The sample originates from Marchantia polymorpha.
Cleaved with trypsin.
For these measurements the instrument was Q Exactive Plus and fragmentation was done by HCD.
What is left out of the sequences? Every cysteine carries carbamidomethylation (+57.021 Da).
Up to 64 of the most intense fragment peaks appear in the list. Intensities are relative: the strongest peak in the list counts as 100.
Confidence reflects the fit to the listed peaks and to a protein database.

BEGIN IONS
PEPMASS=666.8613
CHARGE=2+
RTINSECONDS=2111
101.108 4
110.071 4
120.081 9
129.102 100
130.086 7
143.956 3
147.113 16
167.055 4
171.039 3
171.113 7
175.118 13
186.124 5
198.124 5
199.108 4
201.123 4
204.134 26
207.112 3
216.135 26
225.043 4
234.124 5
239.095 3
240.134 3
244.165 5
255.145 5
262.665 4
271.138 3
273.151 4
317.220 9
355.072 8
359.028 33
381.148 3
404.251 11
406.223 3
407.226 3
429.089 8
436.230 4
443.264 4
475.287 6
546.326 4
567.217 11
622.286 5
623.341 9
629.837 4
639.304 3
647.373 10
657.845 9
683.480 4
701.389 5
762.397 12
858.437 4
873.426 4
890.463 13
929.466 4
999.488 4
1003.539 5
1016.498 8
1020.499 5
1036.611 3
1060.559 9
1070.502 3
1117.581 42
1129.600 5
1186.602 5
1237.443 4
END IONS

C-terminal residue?
Lysine, K.

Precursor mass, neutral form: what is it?
Taking the proton mass 1.00728 off the m/z and then multiplying by 2 gives 1331.708 Da.

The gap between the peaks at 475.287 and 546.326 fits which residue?
The gap amounts to 71.039; the matching residue is alanine (A) at residue mass 71.037.

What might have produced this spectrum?
SKGGLQDTAASLGK, probability 0.99

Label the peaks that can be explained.
y1 147.113, y2 204.134, y3 317.220, y4 404.251, y5 475.287, y6 546.326, y7 647.373, y8 762.397, y9 890.463, y10 1003.539, y11 1060.559, y12 1117.581, y13²⁺ 623.341, b2 216.135, b3 273.151, b5 443.264, b9 858.437, b10 929.466, b11 1016.498, b12 1129.600, b13 1186.602, y1-H2O 129.102, y1-NH3 130.086, y2-H2O 186.124, y9-NH3 873.426, b2-H2O 198.124, b2-NH3 199.108, b3-H2O 255.145, b11-NH3 999.488, precursor-H2O²⁺ 657.845, internal-GL 171.113, internal-SL 201.123, imm K 101.108

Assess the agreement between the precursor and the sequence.
Calculated m/z 666.8595 implies an error of +2.7 ppm.

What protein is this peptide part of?
Deubiquitinating enzyme MINDY-3/4 conserved domain-containing protein (AXG93_1040s1290, A0A176VHR9), residues 768 to 781 (shared; other genes: 1).